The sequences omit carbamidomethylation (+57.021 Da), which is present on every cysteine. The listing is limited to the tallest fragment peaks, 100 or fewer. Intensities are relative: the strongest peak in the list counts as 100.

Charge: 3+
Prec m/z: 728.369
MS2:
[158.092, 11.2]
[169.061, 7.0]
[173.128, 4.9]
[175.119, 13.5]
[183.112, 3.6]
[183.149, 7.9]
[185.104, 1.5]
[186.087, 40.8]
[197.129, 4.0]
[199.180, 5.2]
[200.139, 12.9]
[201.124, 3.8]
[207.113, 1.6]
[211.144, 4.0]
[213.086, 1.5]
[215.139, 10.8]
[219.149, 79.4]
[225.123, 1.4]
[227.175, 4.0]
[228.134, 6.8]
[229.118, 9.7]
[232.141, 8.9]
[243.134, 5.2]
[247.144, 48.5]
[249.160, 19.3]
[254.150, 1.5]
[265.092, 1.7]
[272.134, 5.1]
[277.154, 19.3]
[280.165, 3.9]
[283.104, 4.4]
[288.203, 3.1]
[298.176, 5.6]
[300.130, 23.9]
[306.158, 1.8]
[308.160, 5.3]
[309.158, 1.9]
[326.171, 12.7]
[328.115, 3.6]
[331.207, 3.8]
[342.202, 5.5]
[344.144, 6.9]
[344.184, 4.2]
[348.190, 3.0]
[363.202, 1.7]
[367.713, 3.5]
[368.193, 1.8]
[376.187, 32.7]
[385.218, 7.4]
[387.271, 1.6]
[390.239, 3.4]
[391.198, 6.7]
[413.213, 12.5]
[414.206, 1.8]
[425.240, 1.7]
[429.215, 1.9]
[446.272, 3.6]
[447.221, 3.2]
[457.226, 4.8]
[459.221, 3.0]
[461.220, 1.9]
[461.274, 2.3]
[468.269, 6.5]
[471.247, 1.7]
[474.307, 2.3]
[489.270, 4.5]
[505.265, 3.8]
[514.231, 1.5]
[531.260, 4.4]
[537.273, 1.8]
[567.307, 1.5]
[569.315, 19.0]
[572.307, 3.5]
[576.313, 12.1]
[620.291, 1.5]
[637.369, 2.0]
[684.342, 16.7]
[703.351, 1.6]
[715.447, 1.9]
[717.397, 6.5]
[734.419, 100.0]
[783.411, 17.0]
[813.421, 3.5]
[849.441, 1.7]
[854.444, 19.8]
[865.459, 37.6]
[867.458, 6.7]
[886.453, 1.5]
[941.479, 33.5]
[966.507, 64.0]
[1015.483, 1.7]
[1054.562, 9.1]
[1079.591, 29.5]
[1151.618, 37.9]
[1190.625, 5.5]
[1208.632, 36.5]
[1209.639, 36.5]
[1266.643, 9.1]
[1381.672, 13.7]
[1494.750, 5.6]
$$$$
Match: NANIYLLDDPLSAVDTHVGR (strong)
PTMs: none
Molecular formula: C95H151N27O32
Theoretical neutral mass: 2182.1018 Da
Matched intensity: 37%
Bond coverage: 17 of 19
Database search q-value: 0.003
Precursor neutral mass: 2182.085 Da
What each peak is: 186.09 [b2+] | 1151.62 [y11+] | 941.48 [y9+] | 300.13 [b3+] | 854.44 [y8+] | 569.32 [y5+] | 783.41 [y7+] | 684.34 [y6+] | 1381.67 [y13+] | 175.12 [y1+] | 326.17 [DPL internal] | 413.21 [b4+] | 576.31 [y11++] | 158.09 [a2+] | 1266.64 [y12+] | 1054.56 [y10+] | 232.14 [y2+] | 385.22 [a4+] | 169.06 [b2-NH3+] | 344.14 [LDD internal] | 391.20 [NIY internal] | 468.27 [y4+] | 1494.75 [y14+] | 298.18 [PLS internal] | 342.20 [LLD internal] | 272.13 [a3+] | 457.23 [LLDD internal] | 283.10 [b3-NH3+] | 280.17 [PLS-H2O internal] | 505.27 [YLLD internal] | 331.21 [y3+] | 328.12 [DDP internal] | 390.24 [IYL internal] | 471.25 [y9++] | 1015.48 [b9-NH3+] | 567.31 [y11-H2O++]

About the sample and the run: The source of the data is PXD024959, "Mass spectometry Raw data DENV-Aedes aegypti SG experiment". The study covers Aedes aegypti and Dengue virus. Enzymatic digestion was performed using trypsin.